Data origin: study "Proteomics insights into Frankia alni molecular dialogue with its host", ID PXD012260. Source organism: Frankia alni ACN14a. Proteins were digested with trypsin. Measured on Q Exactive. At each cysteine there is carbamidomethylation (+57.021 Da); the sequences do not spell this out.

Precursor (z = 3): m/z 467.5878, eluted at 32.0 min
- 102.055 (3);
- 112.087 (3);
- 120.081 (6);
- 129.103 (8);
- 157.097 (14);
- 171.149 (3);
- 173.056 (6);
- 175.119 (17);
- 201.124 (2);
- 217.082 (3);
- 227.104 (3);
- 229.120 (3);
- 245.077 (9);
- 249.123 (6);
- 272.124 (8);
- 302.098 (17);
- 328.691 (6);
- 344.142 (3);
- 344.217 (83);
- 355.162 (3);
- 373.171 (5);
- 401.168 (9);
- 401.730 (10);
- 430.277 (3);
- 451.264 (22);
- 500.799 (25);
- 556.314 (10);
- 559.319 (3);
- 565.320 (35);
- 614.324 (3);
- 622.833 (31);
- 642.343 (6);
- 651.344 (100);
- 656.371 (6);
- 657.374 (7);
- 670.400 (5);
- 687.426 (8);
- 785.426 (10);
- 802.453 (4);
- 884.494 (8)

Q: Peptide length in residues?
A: The peptide is 13 residues long.

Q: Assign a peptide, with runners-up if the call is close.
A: VGDEVVDGSVLRR 99%

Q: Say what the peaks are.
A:
102.055 → E immonium
112.087 → R-NH3 immonium
129.103 → a2
157.097 → b2
173.056 → int(GD)
175.119 → y1
201.124 → int(EV-CO)
217.082 → int(DE-CO)
229.120 → int(EV)
245.077 → int(DE)
272.124 → b3
302.098 → int(GDE)
344.217 → y6^2
373.171 → a4
401.168 → b4
401.730 → y7^2
451.264 → y8^2
500.799 → y9^2
556.314 → y10-H2O^2
565.320 → y10^2
614.324 → y11-NH3^2
622.833 → y11^2
642.343 → y12-H2O^2
651.344 → y12^2
670.400 → y6-NH3
687.426 → y6
785.426 → y7-NH3
802.453 → y7
884.494 → y8-NH3

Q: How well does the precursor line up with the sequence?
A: Error -0.3 ppm vs. calculated m/z 467.5879.

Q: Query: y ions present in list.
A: y1, y6, y7, y8, y9, y10, y11 and y12.

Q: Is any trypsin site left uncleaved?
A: 1, namely after R12.